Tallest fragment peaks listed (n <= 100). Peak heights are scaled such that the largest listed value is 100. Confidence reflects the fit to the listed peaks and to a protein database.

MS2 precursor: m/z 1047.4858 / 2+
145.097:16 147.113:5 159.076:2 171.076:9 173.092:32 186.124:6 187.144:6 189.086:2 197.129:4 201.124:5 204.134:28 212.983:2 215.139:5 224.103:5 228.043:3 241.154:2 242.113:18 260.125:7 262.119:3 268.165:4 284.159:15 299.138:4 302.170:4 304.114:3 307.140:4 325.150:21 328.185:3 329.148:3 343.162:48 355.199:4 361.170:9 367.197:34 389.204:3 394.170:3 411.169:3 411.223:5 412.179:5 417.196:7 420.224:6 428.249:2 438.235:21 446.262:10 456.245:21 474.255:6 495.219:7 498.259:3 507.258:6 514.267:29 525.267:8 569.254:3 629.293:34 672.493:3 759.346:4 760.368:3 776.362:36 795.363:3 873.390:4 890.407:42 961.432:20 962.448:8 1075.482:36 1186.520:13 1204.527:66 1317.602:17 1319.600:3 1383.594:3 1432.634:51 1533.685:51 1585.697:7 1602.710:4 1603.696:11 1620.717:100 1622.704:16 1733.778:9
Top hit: TASTLSTDIENANFDFYGK - 0.99
Intensity explained: 82%
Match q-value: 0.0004
From protein: Endothelin-converting enzyme/putative endopeptidase (SAMN05444388_108136, A0A1M5RHI3)
Residues: 332-350
Order not shown by the fragments: T1-A2
Annotation:
ion	m/z
y1	147.113
y2	204.134
y3	367.197
y4	514.267
y5	629.293
y6	776.362
y7	890.407
y8	961.432
y9	1075.482
y10	1204.527
y11	1317.602
y12	1432.634
y13	1533.685
y14	1620.717
b2	173.092
b3	260.125
b4	361.170
b5	474.255
y2-H2O	186.124
y10-H2O	1186.520
y14-H2O	1602.710
y14-NH3	1603.696
b3-H2O	242.113
b4-H2O	343.162
b5-H2O	456.245
b8-H2O	759.346
a2	145.097
a5	446.262
int. AS	159.076
int. ST-H2O	171.076
int. TL-CO	187.144
int. ST	189.086
int. TL-H2O	197.129
int. LS	201.124
int. TL	215.139
int. NF	262.119
int. STL-H2O	284.159
int. STL	302.170
int. STD	304.114
int. STLS	389.204
int. LSTD	417.196

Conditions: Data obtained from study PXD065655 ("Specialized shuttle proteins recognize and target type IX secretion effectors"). Sample from Flavobacterium johnsoniae. Sample conditions: strain: CJ1827 (streptomycin-resistant derivative of ATCC 17061); material: cell lysate; medium: Casitone Yeast Extract (CYE); extract: anti-GFP co-immunoprecipitation after DSSO cross-linking. Proteins were digested with trypsin. The experiment used Q Exactive Plus as its mass spectrometer. Peaks come from MaxQuant's processed lists, in which most multiply charged fragments are given as 1+.